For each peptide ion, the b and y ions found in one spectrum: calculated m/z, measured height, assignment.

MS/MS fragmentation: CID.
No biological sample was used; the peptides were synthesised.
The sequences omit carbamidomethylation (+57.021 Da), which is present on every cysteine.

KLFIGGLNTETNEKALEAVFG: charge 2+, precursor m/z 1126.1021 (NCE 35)
322.176 1 y3
389.255 1 b3
393.213 1 y4
502.339 5 b4
522.256 1 y5
537.303 1 b10++
539.282 1 y10++
559.360 2 b5
616.382 2 b6
635.340 1 y6
654.328 1 y12++
706.377 3 y7
709.370 1 b13++
729.466 9 b7
761.873 1 y14++
773.417 2 b14++
808.936 6 b15++
818.415 1 y15++
834.472 4 y8
843.509 6 b8
846.926 1 y16++
865.478 9 b16++
875.436 1 y17++
929.999 19 b17++
931.978 1 y18++
944.556 5 b9
963.515 1 y9
965.518 22 b18++
1015.052 100 b19++
1062.055 1 y20++
1073.599 10 b10
1077.557 1 y10
1088.586 55 b20++
1174.647 6 b11
1178.605 3 y11
1288.690 6 b12
1307.648 1 y12
1408.695 2 y13
1417.732 13 b13
1522.738 3 y14
1545.827 6 b14
1616.864 3 b15
1635.822 1 y15
1692.844 2 y16
1729.948 3 b16
1749.865 3 y17
1858.991 1 b17
1862.949 1 y18
1930.028 1 b18

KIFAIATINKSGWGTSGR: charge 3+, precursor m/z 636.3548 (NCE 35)
195.131 1 b3++
232.140 1 y2
239.124 1 y5++
242.186 2 b2
287.192 1 b5++
319.172 2 y3
332.164 2 y6++
373.234 1 b7++
389.255 2 b3
404.191 1 y8++
420.220 2 y4
460.292 4 b4
468.238 4 y9++
477.242 14 y5
525.260 8 y10++
573.376 13 b5
581.802 3 y11++
594.361 8 b11++
622.872 7 b12++
632.326 1 y12++
644.413 4 b6
663.321 7 y6
667.844 30 y13++
715.911 7 b13++
720.342 14 y7
724.386 20 y14++
744.422 1 b14++
745.461 5 b7
759.905 23 y15++
807.374 21 y8
833.439 100 y16++
838.462 2 b16++
858.545 7 b8
866.973 2 b17++
889.981 77 y17++
935.469 3 y9
972.588 3 b9
1049.512 4 y10
1100.683 1 b10
1162.596 1 y11
1187.715 1 b11
1244.736 1 b12
1263.644 1 y12
1334.681 1 y13
1430.815 1 b13
1518.802 1 y15

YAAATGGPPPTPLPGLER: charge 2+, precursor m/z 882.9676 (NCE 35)
304.162 4 y2
306.145 3 b3
377.182 2 b4
417.246 1 y3
474.267 3 y4
478.230 5 b5
490.282 2 y9++
535.251 3 b6
538.809 5 y10++
571.320 94 y5
587.335 25 y11++
592.273 12 b7
615.846 3 y12++
644.356 3 y13++
684.404 2 y6
689.325 4 b8
694.880 14 y14++
730.399 16 y15++
765.917 18 y16++
781.457 52 y7
786.378 4 b9
801.436 3 y17++
979.557 11 y9
984.479 20 b11
1076.610 26 y10
1081.531 1 b12
1173.663 100 y11
1194.615 51 b13
1230.684 23 y12
1287.706 31 y13
1291.668 2 b14
1348.690 1 b15
1388.753 11 y14
1459.790 1 y15
1461.774 5 b16
1530.828 1 y16
1590.816 7 b17
1601.865 1 y17

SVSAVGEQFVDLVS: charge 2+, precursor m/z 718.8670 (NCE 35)
205.118 2 y2
274.140 7 b3
318.202 5 y3
345.177 7 b4
433.229 32 y4
444.245 35 b5
501.267 34 b6
532.298 22 y5
630.309 66 b7
679.366 49 y6
758.368 35 b8
807.425 21 y7
905.436 17 b9
936.467 5 y8
993.489 57 y9
1004.505 88 b10
1092.557 17 y10
1119.532 34 b11
1163.594 3 y11
1232.616 100 b12
1250.626 1 y12

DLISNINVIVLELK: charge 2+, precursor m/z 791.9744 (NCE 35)
229.118 5 b2
260.197 9 y2
342.202 14 b3
389.239 17 y3
429.234 5 b4
464.297 1 y8++
502.324 38 y4
520.839 1 y9++
543.277 2 b5
577.861 1 y10++
601.392 32 y5
621.377 9 y11++
656.361 79 b6
677.919 73 y12++
714.476 28 y6
770.404 6 b7
813.544 12 y7
869.473 21 b8
927.587 88 y8
982.557 20 b9
1040.671 36 y9
1081.625 24 b10
1154.714 23 y10
1194.709 27 b11
1241.746 100 y11
1323.752 21 b12
1354.830 4 y12
1436.836 10 b13

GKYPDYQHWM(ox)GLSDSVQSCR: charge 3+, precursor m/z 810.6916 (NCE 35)
281.137 1 b5++
325.158 1 y5++
335.150 1 y2
349.187 7 b3
422.182 2 y3
426.187 1 y7++
446.240 1 b4
495.227 1 b8++
526.245 1 y9++
550.240 5 y4
561.267 3 b5
588.267 3 b9++
628.274 2 y11++
649.309 3 y5
661.785 7 b10++
690.296 5 b11++
721.314 5 y12++
724.330 5 b6
736.341 11 y6
746.838 8 b12++
789.843 21 y13++
790.354 8 b13++
847.867 5 b14++
851.368 4 y7
852.389 3 b7
853.872 3 y14++
891.383 3 b15++
935.404 12 y15++
938.400 11 y8
940.917 3 b16++
989.448 4 b8
992.917 4 y16++
1004.947 2 b17++
1041.444 100 y17++
1048.463 2 b18++
1051.484 3 y9
1108.505 7 y10
1122.975 42 y18++
1128.478 2 b19++
1175.527 1 b9
1255.541 2 y11
1322.562 1 b10
1379.584 2 b11
1441.620 1 y12
1492.668 1 b12
1578.679 1 y13
1579.700 1 b13
1706.737 1 y14

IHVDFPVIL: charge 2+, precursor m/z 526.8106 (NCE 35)
245.186 13 y2
251.150 1 b2
344.254 1 y3
350.219 1 b3
355.187 2 b6++
404.721 6 b7++
441.307 7 y4
461.263 100 b8++
465.246 1 b4
470.269 1 y8++
588.376 1 y5
612.314 9 b5
703.403 1 y6
709.367 1 b6
802.471 1 y7
808.435 53 b7
921.519 13 b8
939.530 1 y8

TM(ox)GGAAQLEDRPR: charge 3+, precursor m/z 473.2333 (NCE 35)
136.589 1 y2++
175.119 5 y1
249.090 74 b2
272.154 30 y4++
272.172 30 y2
306.112 8 b3
336.675 4 y5++
363.133 3 b4
393.217 11 y6++
428.273 42 y3
434.170 97 b5
457.246 18 y7++
505.208 1 b6
528.283 32 y9++
543.300 6 y4
573.764 1 b11++
585.305 15 y11++
622.290 1 b12++
633.266 4 b7
658.822 100 y12++
746.350 1 b8
785.426 1 y6
875.393 3 b9
913.485 1 y7
990.420 9 b10
1055.559 1 y9

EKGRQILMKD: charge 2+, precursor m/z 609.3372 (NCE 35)
258.145 1 b2
262.140 18 y2
300.167 1 b5++
310.178 1 y5++
315.166 1 b3
356.709 2 b6++
374.207 1 y6++
393.180 14 y3
413.251 5 b7++
452.258 1 y7++
471.267 4 b4
478.771 14 b8++
480.768 4 y8++
506.264 9 y4
542.818 100 b9++
544.816 22 y9++
619.348 4 y5
712.410 17 b6
747.407 4 y6
825.494 45 b7
903.508 1 y7
956.535 65 b8
960.530 11 y8
1084.630 1 b9
1088.625 1 y9

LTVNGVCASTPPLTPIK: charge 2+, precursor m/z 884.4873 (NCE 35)
314.207 1 b3
357.250 17 y3
428.250 3 b4
458.297 15 y4
477.287 1 y9++
485.272 2 b5
571.381 3 y5
584.340 6 b6
592.821 2 y11++
642.355 2 y12++
668.434 9 y6
727.887 12 y14++
744.371 4 b7
765.487 100 y7
777.421 13 y15++
815.408 3 b8
866.535 83 y8
902.440 2 b9
953.567 35 y9
1003.488 17 b10
1024.604 22 y10
1184.634 85 y11
1197.593 3 b12
1283.703 8 y12
1310.677 17 b13
1340.724 16 y13
1411.725 26 b14
1454.767 5 y14
1621.862 6 b16